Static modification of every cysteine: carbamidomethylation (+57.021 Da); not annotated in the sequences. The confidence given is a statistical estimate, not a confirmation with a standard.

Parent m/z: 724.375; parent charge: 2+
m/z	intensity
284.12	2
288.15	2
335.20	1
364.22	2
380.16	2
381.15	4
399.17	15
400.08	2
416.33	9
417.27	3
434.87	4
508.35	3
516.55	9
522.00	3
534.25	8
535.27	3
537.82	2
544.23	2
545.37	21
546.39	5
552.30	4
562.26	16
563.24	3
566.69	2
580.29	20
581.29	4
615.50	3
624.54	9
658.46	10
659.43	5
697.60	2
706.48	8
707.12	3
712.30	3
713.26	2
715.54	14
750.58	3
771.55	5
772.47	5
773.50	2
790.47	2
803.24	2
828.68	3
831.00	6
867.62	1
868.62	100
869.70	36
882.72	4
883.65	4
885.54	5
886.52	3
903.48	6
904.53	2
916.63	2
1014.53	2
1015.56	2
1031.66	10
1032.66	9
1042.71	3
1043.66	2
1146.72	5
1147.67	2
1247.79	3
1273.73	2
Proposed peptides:
1. EATDYPLLEQLR (99%)
Modifications: none; Formula: C64H102N16O22; Cleavages seen: 9 of 11; Protein match: Uncharacterized protein (CHLRE_03g205473v5, A0A2K3DZT0); Precursor neutral mass: 1446.735 Da; Order taken from the database: E1-A2, Q10-L11
Ion assignments:
* 399.17 = b4-18
* 400.08 = b4-18+i
* 416.33 = y3
* 417.27 = b4
* 434.87 = y7^2
* 516.55 = y8^2
* 545.37 = y4
* 546.39 = y4+i
* 552.30 = a5
* 562.26 = b5-18
* 580.29 = b5
* 581.29 = b5+i
* 624.54 = y10^2
* 658.46 = y5
* 715.54 = precursor-18^2
* 771.55 = y6
* 772.47 = b7-18
* 773.50 = b7-18+i
* 790.47 = b7
* 868.62 = y7
* 869.70 = y7+i
* 885.54 = b8-18
* 886.52 = b8-18+i
* 903.48 = b8
* 904.53 = b8+i
* 1031.66 = y8
* 1146.72 = y9
* 1147.67 = y9+i
* 1247.79 = y10
* 1273.73 = b11

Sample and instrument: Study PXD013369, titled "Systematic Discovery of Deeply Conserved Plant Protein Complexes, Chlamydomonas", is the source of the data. The sample was prepared from Chlamydomonas reinhardtii. Sample conditions: run type: fraction series; strain: UTEX 2337 (cell wall-less); material: whole cells; extract: nuclear extract (CelLytic PN kit); method: size exclusion fractionation (BioSep-SEC-s4000), Orbitrap Fusion; fraction: 27. Proteolytic enzyme: trypsin. Fragment masses are of low resolution, good to about 0.5 m/z.